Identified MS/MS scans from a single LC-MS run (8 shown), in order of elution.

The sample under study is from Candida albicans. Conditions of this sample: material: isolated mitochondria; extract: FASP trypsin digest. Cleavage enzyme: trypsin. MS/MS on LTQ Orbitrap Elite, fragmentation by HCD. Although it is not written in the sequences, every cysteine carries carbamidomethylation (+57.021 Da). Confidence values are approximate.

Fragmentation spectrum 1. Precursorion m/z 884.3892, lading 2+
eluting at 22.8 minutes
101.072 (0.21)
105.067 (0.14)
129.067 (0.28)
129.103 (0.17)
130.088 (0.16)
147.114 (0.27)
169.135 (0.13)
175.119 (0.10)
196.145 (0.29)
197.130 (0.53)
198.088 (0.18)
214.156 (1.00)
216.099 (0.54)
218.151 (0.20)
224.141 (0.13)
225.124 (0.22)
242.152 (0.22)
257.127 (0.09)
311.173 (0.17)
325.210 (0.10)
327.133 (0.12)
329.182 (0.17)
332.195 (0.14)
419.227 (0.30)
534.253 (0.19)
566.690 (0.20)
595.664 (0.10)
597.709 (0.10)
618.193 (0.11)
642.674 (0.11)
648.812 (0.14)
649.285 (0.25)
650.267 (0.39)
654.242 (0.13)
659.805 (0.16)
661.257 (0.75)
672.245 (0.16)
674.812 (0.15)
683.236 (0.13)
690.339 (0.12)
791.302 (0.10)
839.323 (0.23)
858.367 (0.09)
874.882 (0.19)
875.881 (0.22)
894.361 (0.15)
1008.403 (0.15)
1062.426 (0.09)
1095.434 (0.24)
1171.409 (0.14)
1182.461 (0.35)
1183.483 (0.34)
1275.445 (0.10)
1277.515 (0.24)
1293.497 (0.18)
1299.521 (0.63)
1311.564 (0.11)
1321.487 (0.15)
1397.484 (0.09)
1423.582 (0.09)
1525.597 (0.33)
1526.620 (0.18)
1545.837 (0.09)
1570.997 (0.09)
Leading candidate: QISQQSSNNMDDSNAK as its M+1 isotope [0.98]
Peaks accounted for:
* 101.072 = a1
* 129.103 = y1-18
* 130.088 = y1-17
* 147.114 = y1
* 214.156 = a2
* 218.151 = y2
* 224.141 = b2-18
* 225.124 = b2-17
* 242.152 = b2
* 311.173 = b3-18
* 329.182 = b3
* 332.195 = y3
* 419.227 = y4
* 534.253 = y5
* 649.285 = y6
* 874.882 = parent-18(2+)
* 894.361 = y8
* 1008.403 = y9
* 1095.434 = y10
* 1182.461 = y11
* 1293.497 = y12-17
* 1525.597 = y14

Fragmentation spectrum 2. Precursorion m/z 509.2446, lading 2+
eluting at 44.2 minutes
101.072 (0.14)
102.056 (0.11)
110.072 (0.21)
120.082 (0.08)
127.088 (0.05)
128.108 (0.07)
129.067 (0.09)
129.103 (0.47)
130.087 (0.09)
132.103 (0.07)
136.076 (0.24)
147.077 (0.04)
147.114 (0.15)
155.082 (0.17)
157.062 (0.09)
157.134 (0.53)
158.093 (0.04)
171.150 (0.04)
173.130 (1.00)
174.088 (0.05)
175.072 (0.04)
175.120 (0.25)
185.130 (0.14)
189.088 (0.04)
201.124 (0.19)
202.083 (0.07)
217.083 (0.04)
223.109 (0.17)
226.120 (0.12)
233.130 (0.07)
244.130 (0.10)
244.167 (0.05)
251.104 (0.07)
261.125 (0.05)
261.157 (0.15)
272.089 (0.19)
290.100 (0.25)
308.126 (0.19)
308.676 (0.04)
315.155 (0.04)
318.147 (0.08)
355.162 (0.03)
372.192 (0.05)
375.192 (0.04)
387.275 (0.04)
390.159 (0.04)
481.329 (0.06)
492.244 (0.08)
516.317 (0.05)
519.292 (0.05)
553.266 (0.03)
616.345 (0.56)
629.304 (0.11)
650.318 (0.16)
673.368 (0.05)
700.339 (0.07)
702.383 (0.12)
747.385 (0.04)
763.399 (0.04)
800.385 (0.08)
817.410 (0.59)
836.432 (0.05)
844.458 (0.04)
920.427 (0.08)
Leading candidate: PGYAHTSER [0.90]
Peaks accounted for:
* 102.056 = imm. E
* 110.072 = imm. H
* 127.088 = a2
* 136.076 = imm. Y
* 155.082 = b2
* 158.093 = y1-17
* 175.120 = y1
* 315.155 = y5(2+)
* 318.147 = b3
* 492.244 = y4
* 629.304 = y5
* 700.339 = y6
* 920.427 = y8

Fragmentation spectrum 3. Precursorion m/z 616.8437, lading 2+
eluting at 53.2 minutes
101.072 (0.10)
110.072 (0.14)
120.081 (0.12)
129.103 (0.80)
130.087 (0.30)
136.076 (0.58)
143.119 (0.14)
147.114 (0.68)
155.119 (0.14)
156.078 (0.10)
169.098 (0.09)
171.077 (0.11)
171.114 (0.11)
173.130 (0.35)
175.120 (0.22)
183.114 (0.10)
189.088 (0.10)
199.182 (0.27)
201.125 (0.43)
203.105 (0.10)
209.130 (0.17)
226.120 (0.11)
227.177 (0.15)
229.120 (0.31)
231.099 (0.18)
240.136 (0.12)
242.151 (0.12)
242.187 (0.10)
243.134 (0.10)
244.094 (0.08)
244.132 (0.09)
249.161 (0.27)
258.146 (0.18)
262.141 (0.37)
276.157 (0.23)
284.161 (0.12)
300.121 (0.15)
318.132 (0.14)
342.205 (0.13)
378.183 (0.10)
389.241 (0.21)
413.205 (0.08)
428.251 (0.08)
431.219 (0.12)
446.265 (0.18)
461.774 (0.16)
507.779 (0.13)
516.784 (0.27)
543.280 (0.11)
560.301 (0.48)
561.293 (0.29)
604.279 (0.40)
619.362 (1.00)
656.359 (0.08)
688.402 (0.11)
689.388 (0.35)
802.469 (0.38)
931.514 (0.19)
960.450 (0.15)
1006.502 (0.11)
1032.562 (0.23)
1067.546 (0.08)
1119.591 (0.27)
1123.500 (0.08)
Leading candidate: ISTELKDALDK [0.99]
Peaks accounted for:
* 129.103 = y1-18
* 130.087 = y1-17
* 147.114 = y1
* 171.077 = internal ST-18
* 173.130 = a2
* 183.114 = b2-18
* 189.088 = internal ST
* 201.125 = b2
* 203.105 = internal TE-28
* 229.120 = internal LD
* 231.099 = internal TE
* 242.187 = internal LK
* 243.134 = internal EL
* 244.132 = y2-18
* 262.141 = y2
* 284.161 = b3-18
* 300.121 = internal STE-18
* 318.132 = internal STE
* 413.205 = b4-18
* 428.251 = y4-18
* 431.219 = b4
* 446.265 = y4
* 507.779 = y9-18(2+)
* 516.784 = y9(2+)
* 543.280 = y5-18
* 560.301 = y10(2+)
* 561.293 = y5
* 689.388 = y6
* 802.469 = y7
* 931.514 = y8
* 1032.562 = y9
* 1119.591 = y10

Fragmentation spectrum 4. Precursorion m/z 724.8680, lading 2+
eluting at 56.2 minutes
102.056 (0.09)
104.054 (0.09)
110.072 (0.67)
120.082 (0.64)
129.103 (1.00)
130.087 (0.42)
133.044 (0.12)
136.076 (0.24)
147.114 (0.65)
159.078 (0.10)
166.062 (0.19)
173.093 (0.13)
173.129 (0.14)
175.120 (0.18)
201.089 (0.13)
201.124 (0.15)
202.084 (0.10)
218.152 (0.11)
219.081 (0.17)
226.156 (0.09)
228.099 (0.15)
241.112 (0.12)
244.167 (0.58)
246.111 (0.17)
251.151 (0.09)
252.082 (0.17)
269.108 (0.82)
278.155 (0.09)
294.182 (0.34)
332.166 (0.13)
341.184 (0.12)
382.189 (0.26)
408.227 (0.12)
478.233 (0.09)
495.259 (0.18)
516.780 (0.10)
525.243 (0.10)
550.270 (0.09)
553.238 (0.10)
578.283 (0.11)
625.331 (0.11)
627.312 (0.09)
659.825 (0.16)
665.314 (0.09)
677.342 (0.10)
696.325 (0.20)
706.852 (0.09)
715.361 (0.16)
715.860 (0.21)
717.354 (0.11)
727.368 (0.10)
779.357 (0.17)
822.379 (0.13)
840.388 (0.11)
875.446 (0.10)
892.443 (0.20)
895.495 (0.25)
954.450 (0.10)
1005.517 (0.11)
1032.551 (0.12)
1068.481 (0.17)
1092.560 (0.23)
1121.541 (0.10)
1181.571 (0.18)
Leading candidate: EATNHSSLLSNFK as its M+1 isotope [0.99]
Peaks accounted for:
* 102.056 = a1
* 110.072 = imm. H
* 120.082 = imm. F
* 129.103 = y1-18
* 130.087 = y1-17
* 147.114 = y1
* 173.093 = a2
* 201.089 = b2
* 294.182 = y2
* 408.227 = y3
* 478.233 = y4-17
* 495.259 = y4
* 516.780 = y9(2+)
* 525.243 = a5
* 553.238 = b5
* 715.361 = parent-18(2+)
* 715.860 = parent-17(2+)
* 822.379 = b8-18
* 840.388 = b8
* 895.495 = y8
* 1032.551 = y9

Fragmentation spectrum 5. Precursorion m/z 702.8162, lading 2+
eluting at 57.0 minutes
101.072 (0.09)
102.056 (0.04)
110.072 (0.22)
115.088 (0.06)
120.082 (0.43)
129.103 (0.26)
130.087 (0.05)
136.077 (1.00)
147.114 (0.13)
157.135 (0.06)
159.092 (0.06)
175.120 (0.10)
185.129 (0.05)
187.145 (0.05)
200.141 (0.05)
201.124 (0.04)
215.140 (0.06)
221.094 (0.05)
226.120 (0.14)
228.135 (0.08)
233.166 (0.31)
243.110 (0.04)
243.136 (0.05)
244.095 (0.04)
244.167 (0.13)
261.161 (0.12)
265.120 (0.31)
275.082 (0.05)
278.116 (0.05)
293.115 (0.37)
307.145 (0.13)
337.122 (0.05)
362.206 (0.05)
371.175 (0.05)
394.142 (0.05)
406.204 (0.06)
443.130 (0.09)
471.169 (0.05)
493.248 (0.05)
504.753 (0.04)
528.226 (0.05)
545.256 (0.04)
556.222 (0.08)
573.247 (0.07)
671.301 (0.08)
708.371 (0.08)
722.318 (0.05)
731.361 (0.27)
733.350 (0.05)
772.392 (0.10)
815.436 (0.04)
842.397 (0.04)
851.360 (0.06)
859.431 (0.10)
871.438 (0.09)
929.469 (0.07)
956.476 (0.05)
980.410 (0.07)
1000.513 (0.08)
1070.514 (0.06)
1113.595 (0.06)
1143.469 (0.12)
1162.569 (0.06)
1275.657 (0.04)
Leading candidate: FLYEENDSVCK as its M+1 isotope [0.98]
Peaks accounted for:
* 102.056 = imm. E
* 120.082 = imm. F
* 129.103 = y1-18
* 130.087 = y1-17
* 136.077 = imm. Y
* 147.114 = y1
* 233.166 = a2
* 261.161 = b2
* 307.145 = y2
* 493.248 = y4
* 722.318 = y6
* 851.360 = y7
* 980.410 = y8
* 1143.469 = y9

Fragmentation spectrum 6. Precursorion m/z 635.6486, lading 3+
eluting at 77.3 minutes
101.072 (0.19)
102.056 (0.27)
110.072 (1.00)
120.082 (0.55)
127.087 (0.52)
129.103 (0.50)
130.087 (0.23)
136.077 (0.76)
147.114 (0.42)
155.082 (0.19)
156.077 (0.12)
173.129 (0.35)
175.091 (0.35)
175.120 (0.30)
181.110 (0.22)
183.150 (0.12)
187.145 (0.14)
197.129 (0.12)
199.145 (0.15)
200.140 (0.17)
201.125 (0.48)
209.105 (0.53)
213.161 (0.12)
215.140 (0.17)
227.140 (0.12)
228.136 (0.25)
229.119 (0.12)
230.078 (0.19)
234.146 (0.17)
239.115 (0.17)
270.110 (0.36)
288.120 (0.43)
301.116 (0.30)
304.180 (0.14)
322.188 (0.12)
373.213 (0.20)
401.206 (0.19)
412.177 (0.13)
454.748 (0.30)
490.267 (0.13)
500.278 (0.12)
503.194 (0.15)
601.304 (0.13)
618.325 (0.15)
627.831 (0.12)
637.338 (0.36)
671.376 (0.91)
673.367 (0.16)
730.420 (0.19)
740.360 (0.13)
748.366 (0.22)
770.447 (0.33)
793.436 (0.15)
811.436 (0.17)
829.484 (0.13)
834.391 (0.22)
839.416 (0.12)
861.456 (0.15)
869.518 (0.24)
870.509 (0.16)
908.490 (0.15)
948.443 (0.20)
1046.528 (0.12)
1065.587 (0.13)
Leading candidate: AMDNALINLNSEQNTQK as its M+1 isotope [0.90]
Peaks accounted for:
* 101.072 = imm. Q
* 102.056 = imm. E
* 129.103 = y1-18
* 130.087 = y1-17
* 147.114 = y1
* 175.091 = a2
* 490.267 = y4
* 503.194 = b5
* 601.304 = y5-17
* 618.325 = y5
* 834.391 = y7
* 948.443 = y8

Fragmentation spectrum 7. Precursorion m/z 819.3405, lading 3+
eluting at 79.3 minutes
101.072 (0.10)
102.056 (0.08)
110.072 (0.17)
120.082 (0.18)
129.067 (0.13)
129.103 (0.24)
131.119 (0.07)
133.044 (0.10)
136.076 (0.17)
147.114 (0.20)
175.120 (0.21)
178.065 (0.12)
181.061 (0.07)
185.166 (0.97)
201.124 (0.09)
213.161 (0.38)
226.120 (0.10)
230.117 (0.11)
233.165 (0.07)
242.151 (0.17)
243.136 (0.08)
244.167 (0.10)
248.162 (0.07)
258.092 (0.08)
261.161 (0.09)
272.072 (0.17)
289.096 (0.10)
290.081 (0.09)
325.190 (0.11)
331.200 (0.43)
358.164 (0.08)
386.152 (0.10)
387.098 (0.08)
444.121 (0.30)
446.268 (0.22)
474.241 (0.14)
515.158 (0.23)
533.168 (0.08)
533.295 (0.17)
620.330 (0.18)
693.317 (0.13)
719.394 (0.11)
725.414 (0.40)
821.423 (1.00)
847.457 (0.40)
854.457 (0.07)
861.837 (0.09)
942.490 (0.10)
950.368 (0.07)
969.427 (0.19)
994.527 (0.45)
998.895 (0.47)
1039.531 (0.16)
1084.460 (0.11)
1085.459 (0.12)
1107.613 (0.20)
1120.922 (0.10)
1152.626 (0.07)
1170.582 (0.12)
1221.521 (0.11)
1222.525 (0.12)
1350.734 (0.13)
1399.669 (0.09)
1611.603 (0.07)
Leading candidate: VIEDPCQCTEHDFECGPGFR as its M+3 isotope [0.90]
Peaks accounted for:
* 101.072 = imm. Q
* 102.056 = imm. E
* 110.072 = imm. H
* 120.082 = imm. F
* 133.044 = imm. C(cam)
* 175.120 = y1
* 185.166 = a2
* 213.161 = b2
* 358.164 = internal IED
* 386.152 = internal PCQ
* 533.295 = y5
* 693.317 = y6
* 861.837 = y14-17(2+)
* 950.368 = y15(2+)
* 969.427 = y8
* 998.895 = y16(2+)
* 1084.460 = y9
* 1085.459 = b9-18
* 1120.922 = y18(2+)
* 1221.521 = y10
* 1222.525 = y10 iso1

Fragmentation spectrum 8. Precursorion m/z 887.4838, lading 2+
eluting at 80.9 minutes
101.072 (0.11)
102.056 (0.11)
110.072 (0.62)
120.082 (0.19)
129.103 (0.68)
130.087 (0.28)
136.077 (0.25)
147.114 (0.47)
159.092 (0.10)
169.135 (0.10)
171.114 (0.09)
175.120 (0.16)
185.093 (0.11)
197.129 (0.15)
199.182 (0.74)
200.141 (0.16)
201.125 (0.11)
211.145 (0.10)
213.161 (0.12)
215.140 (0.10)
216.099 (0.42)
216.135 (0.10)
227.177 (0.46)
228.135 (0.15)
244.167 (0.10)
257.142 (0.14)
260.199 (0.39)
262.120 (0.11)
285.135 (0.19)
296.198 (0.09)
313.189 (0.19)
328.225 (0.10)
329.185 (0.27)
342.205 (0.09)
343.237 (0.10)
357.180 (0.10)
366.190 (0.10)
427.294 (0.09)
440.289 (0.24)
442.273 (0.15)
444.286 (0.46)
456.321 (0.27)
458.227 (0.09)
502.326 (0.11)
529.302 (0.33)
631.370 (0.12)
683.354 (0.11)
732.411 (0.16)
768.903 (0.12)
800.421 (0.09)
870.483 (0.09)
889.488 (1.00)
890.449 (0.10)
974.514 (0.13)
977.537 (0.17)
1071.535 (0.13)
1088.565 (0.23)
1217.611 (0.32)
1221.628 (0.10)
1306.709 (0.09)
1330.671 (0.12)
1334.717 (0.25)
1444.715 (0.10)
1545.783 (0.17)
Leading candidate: IITNLENNQTEEIIK as its M+2 isotope [0.99]
Peaks accounted for:
* 101.072 = imm. Q
* 102.056 = imm. E
* 129.103 = y1-18
* 130.087 = y1-17
* 147.114 = y1
* 199.182 = a2
* 227.177 = b2
* 260.199 = y2
* 328.225 = b3
* 329.185 = internal ITN
* 357.180 = internal NLE
* 442.273 = b4
* 458.227 = internal TNLE
* 502.326 = y4
* 631.370 = y5
* 732.411 = y6
* 974.514 = y8
* 1071.535 = y9-17
* 1088.565 = y9
* 1217.611 = y10
* 1545.783 = y13